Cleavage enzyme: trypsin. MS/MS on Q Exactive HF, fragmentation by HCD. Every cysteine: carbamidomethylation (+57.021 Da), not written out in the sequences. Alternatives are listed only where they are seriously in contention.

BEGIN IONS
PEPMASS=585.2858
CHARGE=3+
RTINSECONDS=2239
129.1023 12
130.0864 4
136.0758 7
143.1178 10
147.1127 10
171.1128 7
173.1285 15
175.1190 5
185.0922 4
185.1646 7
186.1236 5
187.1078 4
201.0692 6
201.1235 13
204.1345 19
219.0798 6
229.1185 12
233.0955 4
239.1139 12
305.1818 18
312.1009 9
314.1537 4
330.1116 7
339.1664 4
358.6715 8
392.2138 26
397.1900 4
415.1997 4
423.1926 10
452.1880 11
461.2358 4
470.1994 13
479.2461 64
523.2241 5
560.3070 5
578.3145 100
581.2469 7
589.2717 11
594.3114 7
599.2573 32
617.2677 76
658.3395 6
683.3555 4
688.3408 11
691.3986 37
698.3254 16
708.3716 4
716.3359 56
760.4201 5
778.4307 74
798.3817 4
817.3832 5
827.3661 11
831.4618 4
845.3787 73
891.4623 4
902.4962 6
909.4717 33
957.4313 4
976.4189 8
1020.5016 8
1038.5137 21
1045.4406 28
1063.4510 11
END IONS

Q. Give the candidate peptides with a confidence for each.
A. HTGSSFVEMSIVSSTGK (near certain, 99%)

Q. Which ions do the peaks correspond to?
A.
129.10 → y1-H2O
130.09 → y1-NH3
147.11 → y1
173.13 → internal SI-CO
186.12 → y2-H2O
187.11 → y2-NH3
201.07 → internal MS-H2O
201.12 → internal SI
204.13 → y2
219.08 → internal MS
229.12 → internal VE
239.11 → b2
305.18 → y3
358.67 → b7++
392.21 → y4
423.19 → b8++
452.19 → b5-H2O
461.24 → y5-H2O
470.20 → b5
479.25 → y5
523.22 → b10-H2O++
560.31 → y6-H2O
578.31 → y6
589.27 → a6
599.26 → b6-H2O
617.27 → b6
688.34 → a7
691.40 → y7
698.33 → b7-H2O
716.34 → b7
760.42 → y8-H2O
778.43 → y8
817.38 → a8
827.37 → b8-H2O
845.38 → b8
891.46 → y9-H2O
909.47 → y9
976.42 → b9
1020.50 → y10-H2O
1038.51 → y10
1045.44 → b10-H2O
1063.45 → b10

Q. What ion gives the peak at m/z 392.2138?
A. You are looking at y4 at m/z 392.2138, which corresponds to the last 4 residues (STGK), charge 1+.

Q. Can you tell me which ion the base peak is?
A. The peak at m/z 578.3145 is y6: the last 6 residues (VSSTGK), charge 1+.

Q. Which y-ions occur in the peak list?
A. y1, y2, y3, y4, y5, y6, y7, y8, y9 and y10.

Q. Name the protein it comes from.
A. ABC transporter permease (H16_B0061, Q0K557), residues 359 to 375.